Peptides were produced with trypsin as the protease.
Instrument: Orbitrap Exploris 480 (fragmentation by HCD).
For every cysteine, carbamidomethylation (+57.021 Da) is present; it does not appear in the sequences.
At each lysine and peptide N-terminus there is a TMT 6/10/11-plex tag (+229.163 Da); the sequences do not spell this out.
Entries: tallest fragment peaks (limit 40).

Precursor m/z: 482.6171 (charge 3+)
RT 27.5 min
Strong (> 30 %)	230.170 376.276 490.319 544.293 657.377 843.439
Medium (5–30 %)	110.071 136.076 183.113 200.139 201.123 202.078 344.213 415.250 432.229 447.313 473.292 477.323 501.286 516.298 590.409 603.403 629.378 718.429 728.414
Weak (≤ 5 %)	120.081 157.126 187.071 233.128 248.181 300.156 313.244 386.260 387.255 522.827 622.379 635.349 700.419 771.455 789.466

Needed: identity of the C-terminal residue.
Lysine, K.

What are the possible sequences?
  NAELADLNK	0.99

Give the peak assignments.
376.276 = y1 +K, 490.319 = y2 +N, 603.403 = y3 +L, 718.429 = y4 +D, 789.466 = y5 +A, 516.298 = y7++ +EL, 344.213 = b1 +N, 415.250 = b2 +A, 544.293 = b3 +E, 657.377 = b4 +L, 728.414 = b5 +A, 843.439 = b6 +D, 473.292 = y2-NH3, 700.419 = y4-H2O, 771.455 = y5-H2O, 387.255 = a2, 629.378 = a4, 187.071 = int(AD), 300.156 = int(LAD), 230.170 = tag ion

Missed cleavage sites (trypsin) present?
No missed sites.

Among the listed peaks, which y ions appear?
y1, y2, y3, y4, y5 and y7.